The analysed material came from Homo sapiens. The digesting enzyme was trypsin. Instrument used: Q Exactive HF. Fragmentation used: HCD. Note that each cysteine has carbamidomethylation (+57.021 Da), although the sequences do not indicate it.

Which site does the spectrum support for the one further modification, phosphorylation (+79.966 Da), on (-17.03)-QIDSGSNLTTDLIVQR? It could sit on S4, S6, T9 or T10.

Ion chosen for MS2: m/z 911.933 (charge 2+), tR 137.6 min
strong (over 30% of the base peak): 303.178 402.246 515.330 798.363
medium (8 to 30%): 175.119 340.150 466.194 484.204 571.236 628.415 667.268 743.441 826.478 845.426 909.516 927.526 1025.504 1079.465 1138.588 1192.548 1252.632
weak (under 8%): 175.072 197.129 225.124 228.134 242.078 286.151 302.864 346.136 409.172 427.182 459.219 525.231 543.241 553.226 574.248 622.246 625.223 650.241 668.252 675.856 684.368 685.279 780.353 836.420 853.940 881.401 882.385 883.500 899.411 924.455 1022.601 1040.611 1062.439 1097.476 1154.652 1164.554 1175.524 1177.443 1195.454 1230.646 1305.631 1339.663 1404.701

The modification resides on T10; written in full, (-17.03)-QIDSGSNLTT(+79.97)DLIVQR. b9 at 899.411 and y7 at 924.455 can be matched with the modification on T10, but not with it on T9. The fragment evidence, b8 at 798.363, y8 at 1025.504 and y9 at 1138.588, agrees with T10 but not with S6. Compatible with b5 at 484.204, b8 at 798.363 and y8 at 1025.504: T10. Not compatible: S4.

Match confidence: confident, 99%
Annotation:
y3 402.246
y2 303.178
b8 798.363
y4 515.330
y1 175.119
y8-H3PO4 927.526
b5-H2O 466.194
y7-H3PO4 826.478
y8 1025.504
y5 628.415
b5 484.204
b7-H2O 667.268
y9 1138.588
b3 340.150
y6 743.441
y10 1252.632
b6 571.236
b4 427.182
y9-H3PO4 1040.611
y7 924.455
b6-H2O 553.226
b9 899.411
b8-H2O 780.353
b4-H2O 409.172
b7 685.279
y10-H3PO4 1154.652
b2 225.124
b9-NH3 882.385
a2 197.129
y2-NH3 286.151
b11 1195.454
y11 1339.663
NL internal 228.134
b11-H2O 1177.443
b9-H2O 881.401
b7-NH3 668.252
SGSN internal 346.136
a6 543.241
b11-H3PO4 1097.476